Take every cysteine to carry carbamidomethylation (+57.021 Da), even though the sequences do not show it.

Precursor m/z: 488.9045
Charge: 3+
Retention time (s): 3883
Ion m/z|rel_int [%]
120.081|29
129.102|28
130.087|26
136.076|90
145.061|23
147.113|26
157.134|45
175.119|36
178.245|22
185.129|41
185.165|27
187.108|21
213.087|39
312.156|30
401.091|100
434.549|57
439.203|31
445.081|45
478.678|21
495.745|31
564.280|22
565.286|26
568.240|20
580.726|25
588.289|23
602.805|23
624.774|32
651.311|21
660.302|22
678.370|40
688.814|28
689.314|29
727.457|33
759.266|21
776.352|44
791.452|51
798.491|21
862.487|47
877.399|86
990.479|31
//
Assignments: 175.119 -> y1 +R, 588.289 -> y4 +HFE, 776.352 -> y6 +GM, 439.203 -> y7^2+ +T, 990.479 -> y8 +I, 495.745 -> y8^2+, 434.549 -> y11^3+ +PDV, 312.156 -> internal-PDV, 120.081 -> immonium F, 136.076 -> immonium Y
Ranking: {"YPDVITGMHFER": "very high, 99%"}
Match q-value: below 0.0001
Measured neutral mass: 1463.692 Da

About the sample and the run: Taxonomy: Moorella thermoacetica ATCC 39073. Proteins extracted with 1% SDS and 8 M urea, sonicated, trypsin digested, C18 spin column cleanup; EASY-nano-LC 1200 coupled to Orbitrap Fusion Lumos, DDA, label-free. Enzyme used for proteolysis: trypsin. Precursors were fragmented using HCD; instrument: Orbitrap Fusion Lumos.